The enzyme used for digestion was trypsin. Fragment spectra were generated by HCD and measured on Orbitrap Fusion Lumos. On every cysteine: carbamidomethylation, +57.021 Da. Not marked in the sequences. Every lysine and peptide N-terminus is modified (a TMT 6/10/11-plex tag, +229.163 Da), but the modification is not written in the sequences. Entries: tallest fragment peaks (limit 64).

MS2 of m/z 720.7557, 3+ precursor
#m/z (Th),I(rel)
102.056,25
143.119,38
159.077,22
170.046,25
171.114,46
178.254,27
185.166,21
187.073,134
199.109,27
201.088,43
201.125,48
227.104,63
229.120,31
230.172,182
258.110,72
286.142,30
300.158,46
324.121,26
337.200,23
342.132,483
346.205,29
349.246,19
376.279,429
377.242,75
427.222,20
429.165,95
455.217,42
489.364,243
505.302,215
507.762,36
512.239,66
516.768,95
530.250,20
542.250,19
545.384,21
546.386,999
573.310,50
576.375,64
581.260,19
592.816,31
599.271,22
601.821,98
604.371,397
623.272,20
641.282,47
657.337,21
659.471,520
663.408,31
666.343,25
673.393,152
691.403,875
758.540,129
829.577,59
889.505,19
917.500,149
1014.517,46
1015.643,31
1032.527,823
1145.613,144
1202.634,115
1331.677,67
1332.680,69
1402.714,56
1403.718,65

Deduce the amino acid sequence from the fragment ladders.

Converting the precursor at m/z 720.7557 (3+) to neutral mass gives 2159.245 Da.

Here is the y series, read from the C-terminus and starting from water plus a proton (19.018):
y1 376.279: +357.261 = K(+229.16)
y2 489.364: +113.085 = L/I
y3 546.386: +57.022 = G
y4 659.471: +113.085 = L/I
y5 758.540: +99.069 = V
y6 829.577: +71.037 = A
y 1015.643: +186.066 = perhaps W, or A + D, or E + G (order unknown)
The gap from the last y ion to the whole peptide (MH+) is 1144.61, which corresponds to unidentified residues

The b series goes from the N-terminus, and its starting value is a proton (1.007):
b1 377.242: +376.235 = F with the terminal +229.16
b2 505.302: +128.060 = Q
b3 604.371: +99.069 = V
b4 691.403: +87.032 = S
b6 917.500: +226.097 = perhaps E + P (order unknown)
b7 1032.527: +115.027 = D
b8 1145.613: +113.086 = L/I
b9 1202.634: +57.021 = G
b10 1331.677: +129.043 = E
b11 1402.714: +71.037 = A

Reading, N- to C-terminus: FQVS<226.097>DLGEAVLGLK (unresolved stretches are given as masses). Leu and Ile weigh the same, so both are written L.

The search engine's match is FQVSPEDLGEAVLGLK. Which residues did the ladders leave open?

Gap 226.097 -> PE (226.095)
The peptide's calculated mass is 2159.224 Da.

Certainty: 0.99
Ion assignments: immonium E 102.056; int. LG-CO 143.119; int. GE-CO 159.077; int. LG 171.114; int. GE 187.073; int. PE-CO 199.109; int. EA 201.088; int. DL-CO 201.125; int. PE 227.104; int. DL 229.120; whole tag 230.172; int. GEA 258.110; int. DLG 286.142; int. LGE 300.158; int. PED-H2O 324.121; int. PED 342.132; a1 349.246; y1 376.279; b1 377.242; int. SPED 429.165; int. PEDL 455.217; y2 489.364; b2 505.302; int. PEDLG 512.239; y3 546.386; a3 576.375; b3 604.371; int. PEDLGE 641.282; y4 659.471; a4 663.408; b4-H2O 673.393; b4 691.403; y5 758.540; y6 829.577; a6 889.505; b6 917.500; b7-H2O 1014.517; y8 1015.643; b7 1032.527; b8 1145.613; b9 1202.634; b10 1331.677; b10 iso1 1332.680; b11 1402.714; b11 iso1 1403.718